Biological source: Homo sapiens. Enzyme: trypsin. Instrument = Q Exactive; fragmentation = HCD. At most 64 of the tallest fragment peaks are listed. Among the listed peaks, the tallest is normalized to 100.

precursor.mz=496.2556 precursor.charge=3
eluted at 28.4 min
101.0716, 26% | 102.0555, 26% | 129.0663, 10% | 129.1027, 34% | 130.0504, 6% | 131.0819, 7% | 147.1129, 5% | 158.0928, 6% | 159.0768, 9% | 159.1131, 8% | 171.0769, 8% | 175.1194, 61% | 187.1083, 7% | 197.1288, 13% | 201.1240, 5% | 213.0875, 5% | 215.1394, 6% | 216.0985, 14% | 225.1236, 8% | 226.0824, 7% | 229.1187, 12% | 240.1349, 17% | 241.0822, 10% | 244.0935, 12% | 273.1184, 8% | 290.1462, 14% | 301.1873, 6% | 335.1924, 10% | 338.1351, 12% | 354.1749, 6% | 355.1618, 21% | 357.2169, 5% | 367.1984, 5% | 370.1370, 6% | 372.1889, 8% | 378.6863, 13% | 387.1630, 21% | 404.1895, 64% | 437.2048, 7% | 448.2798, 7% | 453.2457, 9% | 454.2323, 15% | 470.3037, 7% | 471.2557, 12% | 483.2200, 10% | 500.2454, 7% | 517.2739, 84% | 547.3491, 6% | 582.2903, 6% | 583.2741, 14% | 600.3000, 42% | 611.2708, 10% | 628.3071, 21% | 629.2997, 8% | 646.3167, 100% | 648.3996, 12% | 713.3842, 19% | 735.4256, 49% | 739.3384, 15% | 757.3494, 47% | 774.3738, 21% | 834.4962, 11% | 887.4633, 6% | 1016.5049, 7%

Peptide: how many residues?
Residues: 12.

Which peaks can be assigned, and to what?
[(175.12, "y1"), (290.15, "y2"), (404.19, "y3"), (517.27, "y4"), (646.32, "y5"), (774.37, "y6"), (887.46, "y7"), (1016.50, "y8"), (244.09, "b2"), (372.19, "b3"), (471.26, "b4"), (600.30, "b5"), (713.38, "b6"), (158.09, "y1-NH3"), (273.12, "y2-NH3"), (387.16, "y3-NH3"), (500.25, "y4-NH3"), (628.31, "y5-H2O"), (757.35, "y6-NH3"), (378.69, "y6-H2O^2"), (226.08, "b2-H2O"), (354.17, "b3-H2O"), (355.16, "b3-NH3"), (453.25, "b4-H2O"), (454.23, "b4-NH3"), (582.29, "b5-H2O"), (583.27, "b5-NH3"), (216.10, "a2"), (201.12, "internal-VE-CO"), (229.12, "internal-VE"), (357.22, "internal-EKV"), (101.07, "imm Q"), (102.06, "imm E")]

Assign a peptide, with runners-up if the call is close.
NEKVELQELNDR, confident